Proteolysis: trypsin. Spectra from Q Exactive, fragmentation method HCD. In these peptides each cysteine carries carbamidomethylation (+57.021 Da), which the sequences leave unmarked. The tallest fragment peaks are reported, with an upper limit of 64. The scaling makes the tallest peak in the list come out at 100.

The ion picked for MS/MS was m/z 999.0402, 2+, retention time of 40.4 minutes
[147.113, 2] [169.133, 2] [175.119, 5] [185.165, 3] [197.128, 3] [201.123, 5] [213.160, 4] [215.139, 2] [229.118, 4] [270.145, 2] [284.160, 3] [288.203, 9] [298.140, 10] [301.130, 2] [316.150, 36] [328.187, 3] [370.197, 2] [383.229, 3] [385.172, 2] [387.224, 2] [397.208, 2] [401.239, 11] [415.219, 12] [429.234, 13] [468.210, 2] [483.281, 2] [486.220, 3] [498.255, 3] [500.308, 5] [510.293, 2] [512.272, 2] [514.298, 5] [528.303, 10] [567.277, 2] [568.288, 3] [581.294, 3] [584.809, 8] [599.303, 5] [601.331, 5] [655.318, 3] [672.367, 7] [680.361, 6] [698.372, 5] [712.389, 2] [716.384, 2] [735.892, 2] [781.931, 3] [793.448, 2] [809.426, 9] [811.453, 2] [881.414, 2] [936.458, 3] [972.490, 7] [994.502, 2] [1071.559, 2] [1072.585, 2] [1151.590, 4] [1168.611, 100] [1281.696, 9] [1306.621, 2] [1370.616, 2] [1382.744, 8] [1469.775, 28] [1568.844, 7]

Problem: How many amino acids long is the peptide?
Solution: It has 18 residues.

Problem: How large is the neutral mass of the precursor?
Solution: 1996.066 Da, i.e. (m/z − 1.00728) × 2.

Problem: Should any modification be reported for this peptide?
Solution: No reportable modification.

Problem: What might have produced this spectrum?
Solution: LSDLVSTIPVYHASPEIR, firm, 99%

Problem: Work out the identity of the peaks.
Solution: internal PV-CO (169.133) | y1 (175.119) | internal LV-CO (185.165) | internal PV (197.128) | b2 (201.123) | internal LV (213.160) | internal TI (215.139) | internal DL (229.118) | y2 (288.203) | b3-H2O (298.140) | internal YH (301.130) | b3 (316.150) | internal DLV (328.187) | internal ASPE (385.172) | a4 (401.239) | internal SDLV (415.219) | b4 (429.234) | a5 (500.308) | b5-H2O (510.293) | y4 (514.298) | b5 (528.303) | internal PVYHA (568.288) | y10 2+ (584.809) | y5 (601.331) | internal PVYHAS (655.318) | y6 (672.367) | b7-H2O (698.372) | b7 (716.384) | y7 (809.426) | b8-H2O (811.453) | y8 (972.490) | y9 (1071.559) | y10-NH3 (1151.590) | y10 (1168.611) | y11 (1281.696) | y12 (1382.744) | y13 (1469.775) | y14 (1568.844)

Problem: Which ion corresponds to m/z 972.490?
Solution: The peak at m/z 972.490 is the ion y8, which here means the last 8 residues (YHASPEIR), charge 1+.